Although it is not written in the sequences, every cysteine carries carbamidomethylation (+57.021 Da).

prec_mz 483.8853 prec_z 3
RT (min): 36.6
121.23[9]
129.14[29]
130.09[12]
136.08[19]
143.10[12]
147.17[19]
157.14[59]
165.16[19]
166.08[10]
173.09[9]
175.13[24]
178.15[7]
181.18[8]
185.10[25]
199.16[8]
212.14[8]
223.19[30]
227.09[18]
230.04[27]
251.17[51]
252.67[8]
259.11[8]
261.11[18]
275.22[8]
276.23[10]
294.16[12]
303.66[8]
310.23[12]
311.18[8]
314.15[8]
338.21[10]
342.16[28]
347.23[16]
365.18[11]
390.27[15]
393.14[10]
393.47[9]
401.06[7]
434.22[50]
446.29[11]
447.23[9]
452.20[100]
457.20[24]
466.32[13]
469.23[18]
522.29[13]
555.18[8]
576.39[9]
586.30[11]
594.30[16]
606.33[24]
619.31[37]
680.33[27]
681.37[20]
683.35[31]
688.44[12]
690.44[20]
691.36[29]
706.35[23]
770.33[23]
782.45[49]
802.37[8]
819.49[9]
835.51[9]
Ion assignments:
147.17	y_1+
294.16	y_2+
457.20	y_3+
586.30	y_4+
683.35	y_5+
342.16	y_5++
770.33	y_6+
251.17	b_2+
365.18	b_3+
452.20	b_4+
275.22	b_5++
680.33	b_6+
129.14	y_1-H2O+
347.23	b_3-H2O+
434.22	b_4-H2O+
223.19	a_2+
136.08	immonium Y
Peptide matches:
1. HINSPMSPEYM(+15.99)K, probability 99%
Error: -6.0 ppm | Intensity explained: 40% | Cleavages seen: 10 of 11 | Order taken from the database: H1-I2

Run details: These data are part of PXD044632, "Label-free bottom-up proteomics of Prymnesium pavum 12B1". The analysed material came from Prymnesium parvum. Sample conditions: strain: 12B1; material: lyophilized cell pellet; extract: tryptic peptides (urea/SDS lysate). The sample was digested using trypsin. Instrument used: Orbitrap Fusion. Fragmentation used: HCD. Low-resolution MS/MS; allow 0.5 m/z on fragment masses.